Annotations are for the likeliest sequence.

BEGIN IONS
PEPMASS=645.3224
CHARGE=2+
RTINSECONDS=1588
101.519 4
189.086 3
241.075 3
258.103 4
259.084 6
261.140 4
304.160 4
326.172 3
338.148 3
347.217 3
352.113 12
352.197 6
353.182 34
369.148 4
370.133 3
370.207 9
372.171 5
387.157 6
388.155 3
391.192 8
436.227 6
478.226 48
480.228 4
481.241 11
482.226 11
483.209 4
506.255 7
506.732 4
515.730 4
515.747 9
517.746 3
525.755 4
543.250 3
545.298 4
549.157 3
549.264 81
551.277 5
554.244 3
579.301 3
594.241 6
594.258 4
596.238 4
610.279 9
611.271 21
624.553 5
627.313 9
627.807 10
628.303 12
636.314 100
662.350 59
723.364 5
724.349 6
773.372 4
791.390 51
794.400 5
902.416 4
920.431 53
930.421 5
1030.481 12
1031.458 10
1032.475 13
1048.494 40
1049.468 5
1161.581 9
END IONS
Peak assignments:
- 304.160: y2 +ER
- 391.192: y3 +S
- 478.226: y4 +S
- 549.264: y5 +A
- 662.350: y6 +L
- 791.390: y7 +E
- 920.431: y8 +E
- 1048.494: y9 +Q
- 1161.581: y10 +L
- 370.207: b3 +QLQ
- 628.303: b5 +EE
- 773.372: y7-H2O
- 902.416: y8-H2O
- 1030.481: y9-H2O
- 1031.458: y9-NH3
- 515.747: y9-H2O(2+)
- 352.197: b3-H2O
- 353.182: b3-NH3
- 481.241: b4-H2O
- 482.226: b4-NH3
- 610.279: b5-H2O
- 611.271: b5-NH3
- 723.364: b6-H2O
- 724.349: b6-NH3
- 794.400: b7-H2O
- 636.314: parent-H2O(2+)
Best hit: QLQEELASSER (prob. 0.99)
Chemical formula: C52H88N16O22 | Calculated mass: 1288.6259 Da | Matched intensity: 77% | Bond coverage: 9 of 10 | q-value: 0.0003 | Protein's organism: Homo sapiens | Cleavage: one end was not made by the enzyme | Order taken from the database: E10-R11

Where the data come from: The sample was sourced from Homo sapiens. Recorded for this sample: strain: FreeStyle 293-F; material: cells; treatment: vehicle (DMSO); time: 10 min. Digest: trypsin.